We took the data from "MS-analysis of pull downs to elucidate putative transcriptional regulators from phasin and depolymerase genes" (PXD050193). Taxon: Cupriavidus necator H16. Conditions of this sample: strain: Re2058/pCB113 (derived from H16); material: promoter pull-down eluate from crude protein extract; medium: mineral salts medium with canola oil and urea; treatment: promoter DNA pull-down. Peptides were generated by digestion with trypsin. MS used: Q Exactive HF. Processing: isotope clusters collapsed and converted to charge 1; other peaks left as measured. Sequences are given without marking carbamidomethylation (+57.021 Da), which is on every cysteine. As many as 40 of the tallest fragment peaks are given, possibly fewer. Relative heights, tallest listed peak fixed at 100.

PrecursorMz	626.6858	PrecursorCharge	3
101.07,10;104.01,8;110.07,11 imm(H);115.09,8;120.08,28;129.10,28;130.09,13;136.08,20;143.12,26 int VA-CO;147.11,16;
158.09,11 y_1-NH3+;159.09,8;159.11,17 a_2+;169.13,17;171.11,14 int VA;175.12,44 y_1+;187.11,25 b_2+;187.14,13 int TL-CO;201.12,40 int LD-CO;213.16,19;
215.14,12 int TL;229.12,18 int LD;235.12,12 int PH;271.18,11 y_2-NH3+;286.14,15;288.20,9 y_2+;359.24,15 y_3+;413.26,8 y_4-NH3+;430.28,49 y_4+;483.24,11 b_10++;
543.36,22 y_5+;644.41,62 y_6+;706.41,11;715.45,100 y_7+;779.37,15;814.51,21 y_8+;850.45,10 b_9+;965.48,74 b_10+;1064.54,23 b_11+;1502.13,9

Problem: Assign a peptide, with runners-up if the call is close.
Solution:
#1 VSPHASGTLDVVATLAAIR | 99%